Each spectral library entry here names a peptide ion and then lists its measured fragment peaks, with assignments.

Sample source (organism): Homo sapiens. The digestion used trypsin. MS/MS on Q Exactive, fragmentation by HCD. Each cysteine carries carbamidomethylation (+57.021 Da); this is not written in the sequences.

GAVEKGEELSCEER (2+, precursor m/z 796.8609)
-----
110.072[10]
123.164[4]
129.066[5] b2
129.102[78]
175.119[29] y1
181.097[5]
183.113[16] internal LS-H2O
200.139[5] a3
201.123[5] internal LS
228.134[44] b3
229.118[15] internal VE
240.134[47] internal EK-H2O
258.108[4]
258.144[7] internal EK
269.124[5]
288.203[27]
304.161[16] y2
329.181[7] a4
340.198[5]
357.176[10] b4
410.203[4]
466.230[5]
495.272[6]
593.234[4] y4
618.780[26] y10^2
654.830[6]
674.302[6] y11-H2O^2
680.265[20] y5
683.292[5]
701.397[5]
787.858[4] precursor-H2O^2
793.349[19] y6
899.457[9]
922.390[19] y7
991.471[7]
1051.433[15] y8
1090.451[4] y9-H2O
1108.456[100] y9
1236.552[29] y10
1365.593[16] y11
-----
Conf.: 0.90